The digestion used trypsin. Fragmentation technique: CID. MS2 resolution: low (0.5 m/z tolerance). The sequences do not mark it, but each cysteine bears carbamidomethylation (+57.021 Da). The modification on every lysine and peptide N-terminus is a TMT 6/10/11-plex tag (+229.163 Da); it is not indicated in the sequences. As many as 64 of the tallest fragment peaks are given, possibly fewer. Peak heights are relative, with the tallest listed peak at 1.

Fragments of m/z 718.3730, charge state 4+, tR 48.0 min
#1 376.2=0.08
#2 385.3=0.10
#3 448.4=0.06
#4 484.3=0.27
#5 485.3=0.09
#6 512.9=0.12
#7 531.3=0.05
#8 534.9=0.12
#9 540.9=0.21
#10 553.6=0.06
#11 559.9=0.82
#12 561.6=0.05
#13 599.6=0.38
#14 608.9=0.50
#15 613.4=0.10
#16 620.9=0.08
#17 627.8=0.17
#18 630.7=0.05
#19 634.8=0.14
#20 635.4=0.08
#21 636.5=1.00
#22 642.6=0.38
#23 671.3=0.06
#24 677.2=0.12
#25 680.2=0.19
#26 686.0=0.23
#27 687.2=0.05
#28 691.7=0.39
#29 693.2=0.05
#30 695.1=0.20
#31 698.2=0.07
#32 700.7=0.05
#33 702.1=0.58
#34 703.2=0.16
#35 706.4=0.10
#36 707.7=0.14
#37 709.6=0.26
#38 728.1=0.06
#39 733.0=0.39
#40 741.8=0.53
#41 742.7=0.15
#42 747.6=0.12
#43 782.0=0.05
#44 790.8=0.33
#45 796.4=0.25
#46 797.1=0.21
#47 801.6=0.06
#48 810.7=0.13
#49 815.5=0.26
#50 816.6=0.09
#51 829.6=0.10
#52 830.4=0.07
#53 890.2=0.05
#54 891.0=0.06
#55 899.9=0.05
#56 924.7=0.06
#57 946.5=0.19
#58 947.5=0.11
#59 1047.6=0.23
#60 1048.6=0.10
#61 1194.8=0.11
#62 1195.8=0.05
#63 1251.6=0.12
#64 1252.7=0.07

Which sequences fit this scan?
GRPPEEEPFITHGFTMTTEVPLR (99%)

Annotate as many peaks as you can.
385.3 is y3, 448.4 is b6^2, 484.3 is y4, 485.3 is y4 iso1, 512.9 is b7^2, 540.9 is b12^3, 559.9 is b13^3, 608.9 is b14^3, 613.4 is y5, 634.8 is b9^2, 642.6 is b15^3, 686.0 is y12-H2O^2 or b16^3, 691.7 is b10^2, 695.1 is y12^2, 733.0 is b11-H2O^2, 741.8 is b11^2, 810.7 is b12^2, 815.5 is y7, 816.6 is y7 iso1, 946.5 is y8, 947.5 is y8 iso1, 1047.6 is y9, 1048.6 is y9 iso1, 1251.6 is y11, 1252.7 is y11 iso1

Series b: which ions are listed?
b6, b7, b9, b10, b11, b12, b13, b14 and b15.

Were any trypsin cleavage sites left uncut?
The peptide contains none.